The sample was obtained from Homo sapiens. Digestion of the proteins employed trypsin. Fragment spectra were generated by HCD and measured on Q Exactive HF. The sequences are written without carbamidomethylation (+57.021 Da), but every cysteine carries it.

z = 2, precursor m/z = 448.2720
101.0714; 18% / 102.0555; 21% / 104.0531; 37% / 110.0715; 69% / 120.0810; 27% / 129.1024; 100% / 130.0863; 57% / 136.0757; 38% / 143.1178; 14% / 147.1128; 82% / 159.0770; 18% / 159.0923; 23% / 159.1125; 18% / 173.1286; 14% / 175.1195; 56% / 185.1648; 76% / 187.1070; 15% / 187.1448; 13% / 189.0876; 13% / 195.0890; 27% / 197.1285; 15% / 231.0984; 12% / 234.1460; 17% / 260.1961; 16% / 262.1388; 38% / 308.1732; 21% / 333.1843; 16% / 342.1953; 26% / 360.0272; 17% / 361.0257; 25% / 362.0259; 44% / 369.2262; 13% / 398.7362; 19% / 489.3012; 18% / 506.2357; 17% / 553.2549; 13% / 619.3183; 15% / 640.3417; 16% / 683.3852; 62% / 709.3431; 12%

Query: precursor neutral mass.
A neutral mass of 894.529 Da follows from (m/z − 1.00728) × 2.

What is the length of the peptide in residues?
8 residues.

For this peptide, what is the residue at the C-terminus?
K = lysine.

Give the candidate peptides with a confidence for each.
VIGHLQTK
Reliability: strong

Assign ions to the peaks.
imm(Q) 101.07; imm(H) 110.07; y1-H2O 129.10; y1-NH3 130.09; y1 147.11; a2 185.16; int. IGH 308.17; y6-H2O²⁺ 333.18; y6²⁺ 342.20; y7²⁺ 398.74; y4 489.30; y6 683.39

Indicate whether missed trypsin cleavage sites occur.
No.

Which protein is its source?
Isocitrate dehydrogenase [NAD] subunit beta, mitochondrial (IDH3B, O43837), residues 376 to 383.

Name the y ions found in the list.
y1, y4, y6 and y7.

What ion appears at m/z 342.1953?
The annotation at m/z 342.1953 is y6²⁺, which stands for the last 6 residues (GHLQTK), charge 2+.